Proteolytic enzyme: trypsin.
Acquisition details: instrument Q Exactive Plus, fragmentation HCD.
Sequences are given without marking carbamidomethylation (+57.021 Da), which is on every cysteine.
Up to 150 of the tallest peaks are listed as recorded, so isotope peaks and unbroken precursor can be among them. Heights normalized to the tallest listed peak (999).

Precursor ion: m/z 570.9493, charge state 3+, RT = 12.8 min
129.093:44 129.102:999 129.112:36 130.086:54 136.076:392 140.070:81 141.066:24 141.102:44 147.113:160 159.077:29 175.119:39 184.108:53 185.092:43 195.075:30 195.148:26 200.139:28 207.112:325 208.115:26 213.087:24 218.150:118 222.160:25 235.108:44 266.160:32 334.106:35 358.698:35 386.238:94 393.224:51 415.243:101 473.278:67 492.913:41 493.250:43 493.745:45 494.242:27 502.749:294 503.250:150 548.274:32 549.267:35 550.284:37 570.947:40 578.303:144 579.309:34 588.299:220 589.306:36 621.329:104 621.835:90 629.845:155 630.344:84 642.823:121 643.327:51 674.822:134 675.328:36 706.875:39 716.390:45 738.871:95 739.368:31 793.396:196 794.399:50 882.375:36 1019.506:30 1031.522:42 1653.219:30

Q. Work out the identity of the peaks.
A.
- y1-H2O, 129.102
- y1-NH3, 130.086
- imm Y, 136.076
- y1, 147.113
- y2-H2O, 200.139
- a2, 207.112
- a2 iso1, 208.115
- y2, 218.150
- b2, 235.108
- int ADM(ox), 334.106
- y7^2+, 358.698
- y4, 386.238
- y8^2+, 415.243
- y14^3+, 492.913
- y14^3+ iso1, 493.250
- b5, 549.267
- precursor^3+, 570.947
- y6, 588.299
- y6 iso1, 589.306
- y13-CH4SO^2+, 642.823
- y13-CH4SO^2+ iso1, 643.327
- y13^2+, 674.822
- y13^2+ iso1, 675.328
- y14-CH4SO^2+, 706.875
- y7, 716.390
- y14^2+, 738.871
- y14^2+ iso1, 739.368
- b8, 882.375

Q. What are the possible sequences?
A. AYKADM(ox)ADLKDSPAAK, confident, 99%